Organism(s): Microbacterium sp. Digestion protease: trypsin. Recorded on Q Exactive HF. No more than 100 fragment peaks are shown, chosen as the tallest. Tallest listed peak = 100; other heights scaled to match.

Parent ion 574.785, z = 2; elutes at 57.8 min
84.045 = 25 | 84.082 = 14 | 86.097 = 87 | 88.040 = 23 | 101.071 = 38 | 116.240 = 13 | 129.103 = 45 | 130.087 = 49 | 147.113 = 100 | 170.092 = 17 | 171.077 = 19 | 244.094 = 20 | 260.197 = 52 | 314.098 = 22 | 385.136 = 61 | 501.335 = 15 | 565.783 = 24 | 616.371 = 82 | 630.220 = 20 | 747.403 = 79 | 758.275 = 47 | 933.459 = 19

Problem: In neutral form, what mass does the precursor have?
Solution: Computed: 1147.555 Da. Method: (m/z − 1.00728) × 2.

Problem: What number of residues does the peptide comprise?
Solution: Residue count: 10.

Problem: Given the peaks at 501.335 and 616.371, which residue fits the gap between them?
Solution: The interval measures 115.036 and matches aspartate (D), residue mass 115.027.

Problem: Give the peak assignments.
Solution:
147.113,y1
260.197,y2
501.335,y4
616.371,y5
747.403,y6
933.459,y8
129.103,y1-H2O
130.087,y1-NH3
314.098,b3-NH3
385.136,b4-NH3
630.220,b6-H2O
758.275,b7-H2O
101.071,a1
565.783,precursor-H2O^2+
244.094,int. DQ
84.045,imm(Q-NH3)
84.082,imm(K-NH3)
86.097,imm(L/I)
88.040,imm(D)

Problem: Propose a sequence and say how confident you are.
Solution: QSDAMDQLIK
Est. probability: 99%
Could also be: nothing close

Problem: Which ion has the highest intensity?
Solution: At m/z 147.113: y1, corresponding to the last residue (K), charge 1+.